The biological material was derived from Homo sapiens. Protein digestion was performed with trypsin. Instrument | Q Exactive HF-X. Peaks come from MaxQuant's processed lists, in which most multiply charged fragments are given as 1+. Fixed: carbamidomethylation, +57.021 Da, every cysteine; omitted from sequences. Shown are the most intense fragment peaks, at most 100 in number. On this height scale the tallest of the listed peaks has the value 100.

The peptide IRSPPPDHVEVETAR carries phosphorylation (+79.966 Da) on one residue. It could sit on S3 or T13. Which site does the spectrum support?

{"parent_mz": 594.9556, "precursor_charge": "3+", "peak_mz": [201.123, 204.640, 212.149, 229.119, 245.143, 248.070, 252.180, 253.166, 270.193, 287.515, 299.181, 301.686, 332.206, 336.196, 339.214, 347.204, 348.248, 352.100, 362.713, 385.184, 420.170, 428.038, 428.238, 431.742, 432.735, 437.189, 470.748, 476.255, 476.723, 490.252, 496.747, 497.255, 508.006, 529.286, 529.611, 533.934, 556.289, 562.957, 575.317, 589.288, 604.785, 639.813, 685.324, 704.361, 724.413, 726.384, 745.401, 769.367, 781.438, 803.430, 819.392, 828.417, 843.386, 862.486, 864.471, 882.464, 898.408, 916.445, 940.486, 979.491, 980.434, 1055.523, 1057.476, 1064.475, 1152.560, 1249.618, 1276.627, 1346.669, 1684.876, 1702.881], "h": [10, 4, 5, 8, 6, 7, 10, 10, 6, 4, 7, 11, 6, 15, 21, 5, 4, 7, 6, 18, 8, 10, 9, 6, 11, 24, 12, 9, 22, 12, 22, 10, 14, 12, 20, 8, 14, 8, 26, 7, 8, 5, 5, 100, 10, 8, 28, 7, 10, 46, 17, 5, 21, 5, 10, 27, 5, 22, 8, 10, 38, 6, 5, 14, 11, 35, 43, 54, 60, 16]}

The modification is on S3: IRS[+79.9663]PPPDHVEVETAR. What is seen for y6 at 704.361, y7 at 803.430 and y12 at 1346.669 fits S3 and does not fit T13.

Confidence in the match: 99%
Peak annotations: 201.123 [VE-CO internal], 229.119 [VE internal], 252.180 [b2-H2O], 253.166 [b2-NH3], 270.193 [b2], 339.214 [b3-H3PO4], 347.204 [y3], 420.170 [b3-NH3], 437.189 [b3], 470.748 [y8++], 476.255 [y4], 575.317 [y5], 589.288 [p-NH3+++], 604.785 [b10++], 704.361 [y6], 745.401 [b7-H3PO4], 769.367 [b13++], 803.430 [y7], 843.386 [b7], 882.464 [b8-H3PO4], 940.486 [y8], 980.434 [b8], 1055.523 [y9], 1152.560 [y10], 1249.618 [y11], 1346.669 [y12]